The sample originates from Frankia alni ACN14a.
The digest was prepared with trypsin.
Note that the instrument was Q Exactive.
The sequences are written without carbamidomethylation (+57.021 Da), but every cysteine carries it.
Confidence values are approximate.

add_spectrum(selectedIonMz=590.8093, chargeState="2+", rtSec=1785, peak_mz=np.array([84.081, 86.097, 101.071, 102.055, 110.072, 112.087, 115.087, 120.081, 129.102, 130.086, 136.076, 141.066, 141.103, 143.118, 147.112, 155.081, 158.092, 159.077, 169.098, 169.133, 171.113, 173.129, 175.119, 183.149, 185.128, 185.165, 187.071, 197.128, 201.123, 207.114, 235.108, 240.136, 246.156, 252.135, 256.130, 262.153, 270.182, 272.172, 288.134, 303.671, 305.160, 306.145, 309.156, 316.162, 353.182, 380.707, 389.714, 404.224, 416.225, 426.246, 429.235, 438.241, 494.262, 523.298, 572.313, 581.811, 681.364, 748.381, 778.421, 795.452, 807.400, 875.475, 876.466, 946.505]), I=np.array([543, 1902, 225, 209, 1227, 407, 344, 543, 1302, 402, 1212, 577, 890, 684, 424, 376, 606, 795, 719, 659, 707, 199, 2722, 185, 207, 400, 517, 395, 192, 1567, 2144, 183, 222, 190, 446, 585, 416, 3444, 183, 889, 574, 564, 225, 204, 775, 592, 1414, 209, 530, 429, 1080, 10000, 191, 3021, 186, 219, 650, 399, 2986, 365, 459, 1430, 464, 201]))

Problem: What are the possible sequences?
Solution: SFAPPGTPPPGR, high, 99%

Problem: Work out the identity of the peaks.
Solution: 112.087: imm. R-NH3, 120.081: imm. F, 141.066: GT-H2O internal, 141.103: AP-CO internal, 155.081: PG internal, 158.092: y1-NH3, 159.077: GT internal, 169.098: AP internal, 175.119: y1, 207.114: a2, 235.108: b2, 252.135: PPG internal, 256.130: PGT internal, 288.134: b3-H2O, 303.671: y6-H2O 2+, 306.145: b3, 353.182: PPGT internal, 380.707: y8-H2O 2+, 389.714: y8 2+, 426.246: y4, 429.235: y9-H2O 2+, 438.241: y9 2+, 523.298: y5, 681.364: y7, 778.421: y8, 875.475: y9, 946.505: y10

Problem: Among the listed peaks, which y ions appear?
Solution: y1, y4, y5, y7, y8, y9 and y10.

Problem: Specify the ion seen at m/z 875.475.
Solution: m/z 875.475 represents y9, namely the last 9 residues (PPGTPPPGR), charge 1+.